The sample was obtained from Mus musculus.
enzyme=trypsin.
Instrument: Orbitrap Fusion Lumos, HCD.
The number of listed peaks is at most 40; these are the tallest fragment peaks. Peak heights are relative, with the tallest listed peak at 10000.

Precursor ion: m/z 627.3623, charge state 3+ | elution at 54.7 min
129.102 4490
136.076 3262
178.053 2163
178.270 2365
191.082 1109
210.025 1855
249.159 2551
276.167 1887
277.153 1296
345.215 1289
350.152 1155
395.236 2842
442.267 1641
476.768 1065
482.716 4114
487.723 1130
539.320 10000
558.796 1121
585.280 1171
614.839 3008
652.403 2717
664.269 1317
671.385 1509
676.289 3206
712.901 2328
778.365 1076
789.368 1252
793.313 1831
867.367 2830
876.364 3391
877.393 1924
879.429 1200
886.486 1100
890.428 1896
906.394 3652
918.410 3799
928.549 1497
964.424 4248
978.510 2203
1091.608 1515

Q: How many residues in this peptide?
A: The peptide has 16 residues.

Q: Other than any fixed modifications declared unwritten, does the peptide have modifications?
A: The answer is no.

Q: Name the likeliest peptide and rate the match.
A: KDVIPVHYYLIPPPTK - firm

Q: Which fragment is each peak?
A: y1-H2O+ = 129.102 | imm. Y = 136.076 | y3+ = 345.215 | b7++ = 395.236 | y4+ = 442.267 | b8++ = 476.768 | y5+ = 539.320 | b10++ = 614.839 | b6+ = 652.403 | b11++ = 671.385 | y12++ = 712.901 | y8+ = 928.549 | y9+ = 1091.608

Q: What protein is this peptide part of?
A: Tripeptidyl-peptidase 2 (Tpp2, Q64514), residues 997 to 1012.

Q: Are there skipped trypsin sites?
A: 1, located after K1.

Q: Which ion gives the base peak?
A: The ion y5+ accounts for m/z 539.320: the last 5 residues (PPPTK), charge 1+.

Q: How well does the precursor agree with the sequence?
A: +2.3 ppm, based on a calculated m/z of 627.3609.